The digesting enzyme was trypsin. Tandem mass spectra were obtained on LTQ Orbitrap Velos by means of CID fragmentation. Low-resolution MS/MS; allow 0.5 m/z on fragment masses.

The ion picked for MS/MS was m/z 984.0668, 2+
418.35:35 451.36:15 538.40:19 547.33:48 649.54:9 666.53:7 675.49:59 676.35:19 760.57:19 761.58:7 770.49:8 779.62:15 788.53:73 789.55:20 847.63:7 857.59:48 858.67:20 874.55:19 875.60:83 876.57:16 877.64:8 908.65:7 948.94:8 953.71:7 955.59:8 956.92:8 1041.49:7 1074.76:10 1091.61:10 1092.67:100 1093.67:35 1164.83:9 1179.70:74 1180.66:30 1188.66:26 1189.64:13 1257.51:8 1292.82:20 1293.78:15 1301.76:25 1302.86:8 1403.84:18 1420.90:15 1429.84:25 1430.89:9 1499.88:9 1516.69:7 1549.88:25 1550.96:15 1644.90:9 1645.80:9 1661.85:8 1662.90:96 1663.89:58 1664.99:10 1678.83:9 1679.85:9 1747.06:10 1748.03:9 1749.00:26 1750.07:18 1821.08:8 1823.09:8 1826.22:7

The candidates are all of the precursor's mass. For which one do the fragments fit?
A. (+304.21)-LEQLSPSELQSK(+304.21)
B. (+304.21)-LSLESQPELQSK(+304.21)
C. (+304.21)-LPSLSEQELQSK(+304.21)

Answer: A

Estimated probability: 0.99
Fragment ions: 451.36: y1; 538.40: y2; 666.53: y3; 779.62: y4; 908.65: y5; 1092.67: y7; 1179.70: y8; 1292.82: y9; 1420.90: y10; 1549.88: y11; 418.35: b1; 547.33: b2; 675.49: b3; 788.53: b4; 875.60: b5; 1188.66: b8; 1301.76: b9; 1429.84: b10; 1516.69: b11; 1403.84: y10-NH3; 770.49: b4-H2O; 857.59: b5-H2O; 955.59: b6-NH3; 1041.49: b7-H2O; 1499.88: b11-NH3; 760.57: a4; 847.63: a5; 676.35: b3 isotope; 789.55: b4 isotope; 858.67: b5-H2O isotope; 876.57: b5 isotope; 1093.67: y7 isotope; 1180.66: y8 isotope; 1189.64: b8 isotope; 1293.78: y9 isotope; 1302.86: b9 isotope; 1430.89: b10 isotope; 1550.96: y11 isotope